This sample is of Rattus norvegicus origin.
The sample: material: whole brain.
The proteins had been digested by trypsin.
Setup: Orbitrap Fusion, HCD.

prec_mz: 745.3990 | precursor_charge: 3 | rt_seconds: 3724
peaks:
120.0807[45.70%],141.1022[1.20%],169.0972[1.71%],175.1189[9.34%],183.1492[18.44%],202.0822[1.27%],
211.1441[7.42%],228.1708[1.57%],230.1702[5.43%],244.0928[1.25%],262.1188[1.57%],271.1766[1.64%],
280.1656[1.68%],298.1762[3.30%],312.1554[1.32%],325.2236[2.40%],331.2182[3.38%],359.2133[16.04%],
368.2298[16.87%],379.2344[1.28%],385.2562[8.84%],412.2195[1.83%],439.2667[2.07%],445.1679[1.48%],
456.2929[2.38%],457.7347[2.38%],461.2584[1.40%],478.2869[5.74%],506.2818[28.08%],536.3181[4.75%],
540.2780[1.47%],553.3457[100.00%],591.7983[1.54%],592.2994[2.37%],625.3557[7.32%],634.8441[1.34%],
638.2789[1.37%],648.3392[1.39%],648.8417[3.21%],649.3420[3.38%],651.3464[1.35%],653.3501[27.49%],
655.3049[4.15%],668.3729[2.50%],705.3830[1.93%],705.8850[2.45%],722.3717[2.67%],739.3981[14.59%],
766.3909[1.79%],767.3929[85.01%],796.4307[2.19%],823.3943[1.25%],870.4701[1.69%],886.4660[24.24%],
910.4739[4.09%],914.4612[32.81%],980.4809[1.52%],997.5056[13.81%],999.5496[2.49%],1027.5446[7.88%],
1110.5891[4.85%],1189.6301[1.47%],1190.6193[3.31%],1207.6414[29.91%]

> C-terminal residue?
Arginine (R)

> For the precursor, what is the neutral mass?
By the relation M = (m/z − 1.00728) × 3, M is 2233.175 Da.

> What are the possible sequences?
1) (+229.16)-EFFNFLPLSNQDPAPIR	99%

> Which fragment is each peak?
{"120.0807": "imm F", "141.1022": "int PA-CO", "169.0972": "int PA", "175.1189": "y1", "183.1492": "int LP-CO", "202.0822": "int SN", "211.1441": "int LP", "230.1702": "intact tag", "244.0928": "int QD", "262.1188": "int FN", "271.1766": "y2-NH3", "280.1656": "int PLS-H2O", "298.1762": "int PLS", "331.2182": "a1", "359.2133": "b1", "368.2298": "y3-NH3", "379.2344": "int PAPI", "385.2562": "y3", "412.2195": "int PLSN", "439.2667": "y4-NH3", "445.1679": "int SNQD", "456.2929": "y4", "478.2869": "a2", "506.2818": "b2", "536.3181": "y5-NH3", "540.2780": "int PLSNQ", "553.3457": "y5", "625.3557": "a3", "651.3464": "y6-NH3", "653.3501": "b3", "655.3049": "int PLSNQD", "668.3729": "y6", "739.3981": "precursor-H2O+++", "767.3929": "b4", "796.4307": "y7", "886.4660": "a5", "910.4739": "y8", "914.4612": "b5", "980.4809": "y9-NH3", "997.5056": "y9", "999.5496": "a6", "1027.5446": "b6", "1110.5891": "y10", "1189.6301": "y11-H2O", "1190.6193": "y11-NH3", "1207.6414": "y11"}

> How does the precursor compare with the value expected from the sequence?
The deviation from the calculated m/z of 745.3984 is +0.8 ppm.